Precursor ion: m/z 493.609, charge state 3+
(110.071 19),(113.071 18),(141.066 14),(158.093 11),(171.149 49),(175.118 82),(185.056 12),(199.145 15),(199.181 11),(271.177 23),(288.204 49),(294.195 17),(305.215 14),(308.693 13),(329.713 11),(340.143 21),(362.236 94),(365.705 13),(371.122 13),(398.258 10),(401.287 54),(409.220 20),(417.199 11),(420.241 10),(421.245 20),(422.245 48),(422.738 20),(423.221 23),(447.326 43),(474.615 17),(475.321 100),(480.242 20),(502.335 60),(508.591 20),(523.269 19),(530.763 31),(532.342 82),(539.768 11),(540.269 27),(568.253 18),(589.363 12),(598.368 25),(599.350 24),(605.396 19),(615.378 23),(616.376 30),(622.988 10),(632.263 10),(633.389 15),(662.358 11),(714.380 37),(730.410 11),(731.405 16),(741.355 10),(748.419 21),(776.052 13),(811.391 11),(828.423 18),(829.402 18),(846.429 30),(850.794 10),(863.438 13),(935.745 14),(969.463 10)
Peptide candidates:
1) (+304.21)-GLGTDDNTLIR (confident, 99%)
Mods: a TMTpro tag on the N-terminus
Formula: C56[13C]7H108N16[15N]2O22
Backbone bonds with an ion: 10 of 10
From protein: Annexin A4 (ANXA4, P09525)
Position in protein: 260-270
Observed mass: 1477.805 Da
Stretches of unproven order: none
Fragment assignments: y1 175.118, y2 288.204, y3 401.287, y4 502.335, y5 616.376, y5++ 308.693, y6 731.405, y7 846.429, b1 362.236, b2 475.321, b3 532.342, b4 633.389, b5 748.419, b6 863.438, y1-NH3 158.093, y2-NH3 271.177, y5-H2O 598.368, y5-NH3 599.350, y6-NH3 714.380, y7-H2O 828.423, y7-NH3 829.402, b4-H2O 615.378, b5-H2O 730.410, a2 447.326, a4 605.396, whole tag 305.215

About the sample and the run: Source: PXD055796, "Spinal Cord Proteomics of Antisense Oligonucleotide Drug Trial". The sample analysed here came from Homo sapiens. The sample: run type: fraction series; material: spinal cord tissue; extract: high-pH reversed-phase peptide fraction; fraction: 62. Digestion: trypsin. Tandem mass spectra were obtained on Orbitrap Astral by means of HCD fragmentation.